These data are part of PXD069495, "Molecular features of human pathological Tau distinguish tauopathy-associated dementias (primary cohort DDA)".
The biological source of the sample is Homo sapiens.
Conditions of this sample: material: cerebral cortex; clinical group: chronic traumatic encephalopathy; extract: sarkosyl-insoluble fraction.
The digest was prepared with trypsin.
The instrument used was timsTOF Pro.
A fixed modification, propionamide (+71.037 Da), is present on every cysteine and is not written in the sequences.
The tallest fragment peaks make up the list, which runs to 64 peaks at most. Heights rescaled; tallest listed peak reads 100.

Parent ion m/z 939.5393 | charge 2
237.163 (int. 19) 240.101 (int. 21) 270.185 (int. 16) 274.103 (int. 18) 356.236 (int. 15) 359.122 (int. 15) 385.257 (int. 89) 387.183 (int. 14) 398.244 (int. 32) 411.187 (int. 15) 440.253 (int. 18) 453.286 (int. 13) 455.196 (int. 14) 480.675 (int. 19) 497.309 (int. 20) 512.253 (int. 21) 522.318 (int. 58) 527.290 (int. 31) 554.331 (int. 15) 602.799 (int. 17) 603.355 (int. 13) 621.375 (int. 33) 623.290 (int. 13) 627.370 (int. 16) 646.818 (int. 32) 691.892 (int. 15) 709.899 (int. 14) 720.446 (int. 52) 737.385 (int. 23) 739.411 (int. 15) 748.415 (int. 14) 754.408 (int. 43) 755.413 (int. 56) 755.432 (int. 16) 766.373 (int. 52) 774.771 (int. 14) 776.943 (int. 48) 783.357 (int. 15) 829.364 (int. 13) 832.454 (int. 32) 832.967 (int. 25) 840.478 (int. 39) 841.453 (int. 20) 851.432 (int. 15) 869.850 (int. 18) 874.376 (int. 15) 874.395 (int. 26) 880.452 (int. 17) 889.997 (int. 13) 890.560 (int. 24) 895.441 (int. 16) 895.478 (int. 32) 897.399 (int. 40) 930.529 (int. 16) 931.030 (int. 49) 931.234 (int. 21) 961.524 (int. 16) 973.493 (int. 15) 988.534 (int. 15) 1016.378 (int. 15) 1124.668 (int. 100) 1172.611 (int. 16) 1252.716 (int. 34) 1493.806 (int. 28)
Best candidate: VVQGLEQPHGLVVHPLR
Conf.: very high, 99%
Runners-up: nothing close
Modifications: none
Mass error: +0.3 ppm
Intensity explained: 41%
Bond coverage: 10 of 16
Neutral mass: 1877.064 Da
Cleavage: one end was not made by the enzyme
Stretches of unproven order: Q3-L5, P8-H9, G10-L11, P15-R17
Ions assigned: 385.26 [y3], 497.31 [b5], 522.32 [y4], 554.33 [y10-NH3 2+], 621.38 [y5], 720.45 [y6], 737.39 [b7-NH3], 739.41 [y13-NH3 2+], 754.41 [b7], 840.48 [y15 2+], 890.00 [y16 2+], 890.56 [y8], 930.53 [precursor-H2O 2+], 931.03 [precursor-NH3 2+], 988.53 [b9], 1124.67 [y10], 1252.72 [y11], 1493.81 [b14]